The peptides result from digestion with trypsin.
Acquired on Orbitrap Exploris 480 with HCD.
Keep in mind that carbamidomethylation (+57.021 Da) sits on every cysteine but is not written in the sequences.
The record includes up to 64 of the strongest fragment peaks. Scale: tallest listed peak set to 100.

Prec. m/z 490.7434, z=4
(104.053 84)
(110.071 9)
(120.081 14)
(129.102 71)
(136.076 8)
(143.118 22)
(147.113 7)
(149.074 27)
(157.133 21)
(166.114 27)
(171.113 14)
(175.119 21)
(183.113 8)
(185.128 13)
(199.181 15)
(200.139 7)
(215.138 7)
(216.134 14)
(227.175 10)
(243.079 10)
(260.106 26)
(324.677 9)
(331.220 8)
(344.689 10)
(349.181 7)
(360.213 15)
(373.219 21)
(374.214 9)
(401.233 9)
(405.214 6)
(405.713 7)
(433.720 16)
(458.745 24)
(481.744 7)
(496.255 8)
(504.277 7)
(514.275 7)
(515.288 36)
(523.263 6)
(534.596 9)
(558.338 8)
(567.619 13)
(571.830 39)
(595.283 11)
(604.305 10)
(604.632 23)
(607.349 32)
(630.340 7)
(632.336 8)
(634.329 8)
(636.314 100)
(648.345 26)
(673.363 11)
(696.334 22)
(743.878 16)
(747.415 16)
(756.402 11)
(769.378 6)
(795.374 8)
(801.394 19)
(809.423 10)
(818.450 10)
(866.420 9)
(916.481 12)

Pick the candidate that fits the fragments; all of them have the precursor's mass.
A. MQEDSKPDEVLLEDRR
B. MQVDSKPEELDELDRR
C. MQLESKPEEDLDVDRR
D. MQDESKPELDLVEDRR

B, which is MQVDSKPEELDELDRR.

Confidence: 99%
Assigned peaks:
104.05,immonium M
166.11,y2++
175.12,y1
243.08,b2-NH3
260.11,b2
331.22,y2
344.69,y5++
349.18,y8+++
458.75,y7++
496.26,y12+++
523.26,y8++
534.60,y13+++
567.62,y14+++
636.31,y10++
743.88,y12++
801.39,y13++
916.48,y7